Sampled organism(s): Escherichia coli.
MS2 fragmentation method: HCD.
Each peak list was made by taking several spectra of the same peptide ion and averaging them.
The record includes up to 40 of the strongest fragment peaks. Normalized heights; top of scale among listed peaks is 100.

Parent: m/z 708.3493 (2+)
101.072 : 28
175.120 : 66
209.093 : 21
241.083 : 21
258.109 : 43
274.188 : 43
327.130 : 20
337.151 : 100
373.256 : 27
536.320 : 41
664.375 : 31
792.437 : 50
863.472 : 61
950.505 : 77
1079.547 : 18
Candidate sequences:
- Q(-17.03)PQESAQQYVVR - high
Mods: cyclisation to pyroglutamate on Q1; Formula: C61H94N18O21; Monoisotopic mass: 1414.6841 Da; Bond coverage: 10 of 11; Protein match: dTTP/UTP pyrophosphatase (yhdE, P25536); Order taken from the database: Q1-P2
Interpreted peaks:
* 175.120 = y1+
* 274.188 = y2+
* 373.256 = y3+
* 536.320 = y4+
* 664.375 = y5+
* 792.437 = y6+
* 863.472 = y7+
* 950.505 = y8+
* 1079.547 = y9+
* 209.093 = b2+
* 337.151 = b3+
* 258.109 = int. QE
* 101.072 = Imm-Q